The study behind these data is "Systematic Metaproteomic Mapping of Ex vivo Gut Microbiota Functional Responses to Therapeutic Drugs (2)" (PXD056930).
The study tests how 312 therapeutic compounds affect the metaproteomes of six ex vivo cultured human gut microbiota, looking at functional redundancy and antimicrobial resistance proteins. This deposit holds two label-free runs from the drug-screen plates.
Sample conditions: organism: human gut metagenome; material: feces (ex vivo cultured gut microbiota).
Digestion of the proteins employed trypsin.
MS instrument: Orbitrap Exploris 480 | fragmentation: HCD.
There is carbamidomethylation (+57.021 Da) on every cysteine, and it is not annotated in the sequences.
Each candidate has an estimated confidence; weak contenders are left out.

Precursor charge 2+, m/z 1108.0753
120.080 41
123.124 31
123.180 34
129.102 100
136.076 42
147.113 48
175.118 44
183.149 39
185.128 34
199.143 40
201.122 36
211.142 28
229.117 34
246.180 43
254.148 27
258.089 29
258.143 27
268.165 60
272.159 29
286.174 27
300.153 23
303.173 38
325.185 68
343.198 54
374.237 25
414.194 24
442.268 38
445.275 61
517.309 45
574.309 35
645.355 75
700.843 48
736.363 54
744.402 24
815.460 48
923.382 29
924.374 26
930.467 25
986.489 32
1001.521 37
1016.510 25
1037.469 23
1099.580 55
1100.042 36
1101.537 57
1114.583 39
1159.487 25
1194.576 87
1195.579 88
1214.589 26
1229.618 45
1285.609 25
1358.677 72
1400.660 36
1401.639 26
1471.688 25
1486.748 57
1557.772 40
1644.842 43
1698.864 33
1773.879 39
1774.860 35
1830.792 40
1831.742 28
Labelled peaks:
m/z 129.10: y1-H2O
m/z 147.11: y1
m/z 185.13: b2
m/z 201.12: LS internal
m/z 229.12: VE internal
m/z 246.18: y2
m/z 254.15: b3-H2O
m/z 258.14: KE internal
m/z 272.16: b3
m/z 300.15: AVE internal
m/z 325.19: b4-H2O
m/z 343.20: b4
m/z 374.24: y3
m/z 442.27: b5
m/z 445.28: y4
m/z 574.31: y5
m/z 645.36: y6
m/z 700.84: b14++
m/z 736.36: b15++
m/z 815.46: y8
m/z 1001.52: y10
m/z 1101.54: b11
m/z 1229.62: y12
m/z 1358.68: y13
m/z 1644.84: y16
m/z 1773.88: y17
Proposed peptides:
1. ALSAVESAKEDIADAVAEAQVK (confidence 0.99)
Modifications: none
Elemental formula: C94H159N25O36
Calculated mass: 2214.1380 Da
Precursor mass error: -0.9 ppm
Explained intensity: 46%
Cleavages seen: 17 of 21
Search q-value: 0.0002
Measured neutral mass: 2214.136 Da
Order not fixed by the main ion series: A1-L2, S7-K9, A13-D14